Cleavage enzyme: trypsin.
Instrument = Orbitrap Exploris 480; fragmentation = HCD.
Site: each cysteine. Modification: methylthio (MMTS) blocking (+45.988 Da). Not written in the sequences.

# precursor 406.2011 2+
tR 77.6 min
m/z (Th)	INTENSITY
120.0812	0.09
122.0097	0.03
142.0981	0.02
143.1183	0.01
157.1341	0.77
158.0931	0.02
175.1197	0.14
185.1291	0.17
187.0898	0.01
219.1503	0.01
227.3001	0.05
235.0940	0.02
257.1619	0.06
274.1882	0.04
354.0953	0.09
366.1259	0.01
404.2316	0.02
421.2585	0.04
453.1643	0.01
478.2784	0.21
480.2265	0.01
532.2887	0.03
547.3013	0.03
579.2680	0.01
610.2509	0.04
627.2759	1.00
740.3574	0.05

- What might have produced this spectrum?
  ALCGFVR, 99%

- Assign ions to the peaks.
  y5+ = 627.2759; a2+ = 157.1341; y4+ = 478.2784; b2+ = 185.1291; y1+ = 175.1197; internal CGF = 354.0953; imm. F = 120.0812; y2-NH3+ = 257.1619; y6+ = 740.3574; y5-NH3+ = 610.2509; y2+ = 274.1882; y3+ = 421.2585; y3-NH3+ = 404.2316; y1-NH3+ = 158.0931; internal CGFV = 453.1643

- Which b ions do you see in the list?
  b2.

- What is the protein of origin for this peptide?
  Small ribosomal subunit protein eS21z (RPS21B, Q9M337), residues 53 to 59 (shared; other genes: 4).

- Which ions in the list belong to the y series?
  y1, y2, y3, y4, y5 and y6.